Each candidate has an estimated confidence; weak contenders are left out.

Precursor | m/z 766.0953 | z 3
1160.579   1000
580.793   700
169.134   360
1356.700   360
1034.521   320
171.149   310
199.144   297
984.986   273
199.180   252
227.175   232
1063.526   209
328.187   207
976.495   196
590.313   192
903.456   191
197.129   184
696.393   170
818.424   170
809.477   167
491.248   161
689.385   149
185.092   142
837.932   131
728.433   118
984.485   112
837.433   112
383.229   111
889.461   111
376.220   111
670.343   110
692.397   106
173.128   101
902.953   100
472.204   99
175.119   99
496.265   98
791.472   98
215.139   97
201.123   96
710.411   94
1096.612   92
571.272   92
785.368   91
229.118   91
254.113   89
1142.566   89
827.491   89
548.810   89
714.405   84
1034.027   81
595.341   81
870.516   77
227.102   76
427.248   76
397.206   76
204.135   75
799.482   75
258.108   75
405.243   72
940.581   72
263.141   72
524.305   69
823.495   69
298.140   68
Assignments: 204.135: y2 +GK; 376.220: y4 +AT; 491.248: y5 +D; 590.313: y6 +V; 689.385: y7 +V; 818.424: y8 +E; 889.461: y9 +A; 976.495: y10 +S; 1063.526: y11 +S; 1160.579: y12 +P; 580.793: y12++; 1356.700: y14 +PV; 199.144: b2 +VV; 328.187: b3 +E; 714.405: b7; 827.491: b8 +L; 940.581: b9 +L; 1142.566: y12-H2O; 670.343: y14-NH3++; 595.341: b6-H2O; 696.393: b7-H2O; 809.477: b8-H2O; 171.149: a2; 169.134: internal PV-CO; 173.128: internal VT-CO; 185.092: internal PS; 197.129: internal PV; 199.180: internal LL-CO; 201.123: internal VT; 215.139: internal TL; 227.175: internal LL; 229.118: internal VE; 472.204: internal PSSAE; 571.272: internal PSSAEV
Possible sequences:
#1 VVEVSVTLLPVPSSAEVVDATGK | secure
Calculated mass: 2295.2573 Da
Precursor mass error: +2.9 ppm
Intensity explained: 68%
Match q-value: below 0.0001
Species: Myxococcus xanthus
Neutral mass: 2295.264 Da

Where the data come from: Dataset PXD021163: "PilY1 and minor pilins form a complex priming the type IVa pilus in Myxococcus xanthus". Origin (species): Myxococcus xanthus DK 1622. Proteolytic enzyme: trypsin. These spectra were measured on Q Exactive.